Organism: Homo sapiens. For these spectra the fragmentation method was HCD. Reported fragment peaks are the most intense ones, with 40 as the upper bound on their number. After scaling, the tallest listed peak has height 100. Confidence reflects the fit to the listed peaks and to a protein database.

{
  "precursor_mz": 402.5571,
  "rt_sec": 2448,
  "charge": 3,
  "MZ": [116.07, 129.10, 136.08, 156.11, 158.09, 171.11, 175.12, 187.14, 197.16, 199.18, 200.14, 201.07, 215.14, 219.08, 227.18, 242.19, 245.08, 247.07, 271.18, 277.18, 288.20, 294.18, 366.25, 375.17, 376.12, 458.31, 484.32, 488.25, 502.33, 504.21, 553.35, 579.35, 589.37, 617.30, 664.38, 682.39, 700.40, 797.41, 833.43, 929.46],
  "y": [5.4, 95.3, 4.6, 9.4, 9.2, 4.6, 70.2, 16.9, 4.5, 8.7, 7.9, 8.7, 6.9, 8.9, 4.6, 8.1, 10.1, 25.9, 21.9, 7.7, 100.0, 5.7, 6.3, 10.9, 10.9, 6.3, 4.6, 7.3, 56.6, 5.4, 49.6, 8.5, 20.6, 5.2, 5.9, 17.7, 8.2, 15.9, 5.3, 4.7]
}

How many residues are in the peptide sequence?
10 amino acid residues.

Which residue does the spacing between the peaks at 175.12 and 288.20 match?
The gap equals 113.08 and corresponds to leucine or isoleucine (L/I), which has a residue mass of 113.08.

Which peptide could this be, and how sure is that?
{"LKMDESTLLR": "very strong, 98%"}

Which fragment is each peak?
y1-NH3 158.09; y1 175.12; int TL-CO 187.14; int LL-CO 199.18; int TL 215.14; int MD-CO 219.08; int LL 227.18; b2 242.19; int DE 245.08; int MD 247.07; y2-NH3 271.18; y2 288.20; int KMD 375.17; int MDE 376.12; y4-H2O 484.32; b4 488.25; y4 502.33; int KMDE 504.21; y5 589.37; b5 617.30; y6-H2O 700.40; y7 833.43